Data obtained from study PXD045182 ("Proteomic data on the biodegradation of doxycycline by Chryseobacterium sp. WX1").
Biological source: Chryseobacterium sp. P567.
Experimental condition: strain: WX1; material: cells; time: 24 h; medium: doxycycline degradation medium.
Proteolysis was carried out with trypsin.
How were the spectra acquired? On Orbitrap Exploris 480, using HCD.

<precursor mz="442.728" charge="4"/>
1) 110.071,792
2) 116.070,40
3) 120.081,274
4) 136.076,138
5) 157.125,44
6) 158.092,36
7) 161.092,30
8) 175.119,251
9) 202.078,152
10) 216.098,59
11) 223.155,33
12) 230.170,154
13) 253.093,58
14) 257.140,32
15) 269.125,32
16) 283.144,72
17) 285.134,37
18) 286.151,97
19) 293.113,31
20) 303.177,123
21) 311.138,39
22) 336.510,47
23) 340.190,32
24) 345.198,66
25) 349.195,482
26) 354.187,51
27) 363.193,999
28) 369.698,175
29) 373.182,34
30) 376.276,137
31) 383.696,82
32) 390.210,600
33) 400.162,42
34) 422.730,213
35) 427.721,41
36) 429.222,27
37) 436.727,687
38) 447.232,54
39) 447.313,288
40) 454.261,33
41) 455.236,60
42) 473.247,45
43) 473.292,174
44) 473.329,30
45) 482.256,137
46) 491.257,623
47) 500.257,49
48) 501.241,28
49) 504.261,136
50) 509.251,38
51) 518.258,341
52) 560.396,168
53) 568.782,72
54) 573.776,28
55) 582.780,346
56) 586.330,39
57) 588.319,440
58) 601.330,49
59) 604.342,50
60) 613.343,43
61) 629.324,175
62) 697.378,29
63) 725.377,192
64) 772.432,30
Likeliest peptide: K(tmt)DDHFYEITSQR
Conf.: 90%
Runners-up: (tmt)-KDDHFYEITSQR [10%]
Too few site-determining ions to place the modification firmly.
PTMs: a TMT 6/10/11-plex tag on K1
Molecular formula: C75[13C]4H119N20[15N]O25
Share of listed intensity explained: 70%
Cleavages seen: 10 of 11
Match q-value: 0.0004
Measured neutral mass: 1766.883 Da
Order not fixed by the main ion series: K1-D2
Annotation under the best match: 363.193 = b4++, 110.071 = imm(H), 436.727 = b5++, 491.257 = y4, 390.210 = y3, 588.319 = b3, 582.780 = b7++, 518.258 = b6++, 120.081 = imm(F), 175.119 = y1, 725.377 = b4, 473.292 = b2, 230.170 = whole tag, 136.076 = imm(Y), 303.177 = y2, 286.151 = y2-NH3, 283.144 = int FY-CO, 216.098 = int SQ, 253.093 = int DH, 354.187 = b4-H2O++, 604.342 = y5, 473.247 = y4-H2O, 400.162 = int DHF, 427.721 = b5-H2O++, 586.330 = y5-H2O, 311.138 = int FY, 509.251 = b6-H2O++, 285.134 = int HF, 158.092 = y1-NH3, 373.182 = y3-NH3, 257.140 = int HF-CO, 293.113 = int YE, 697.378 = a4, 573.776 = b7-H2O++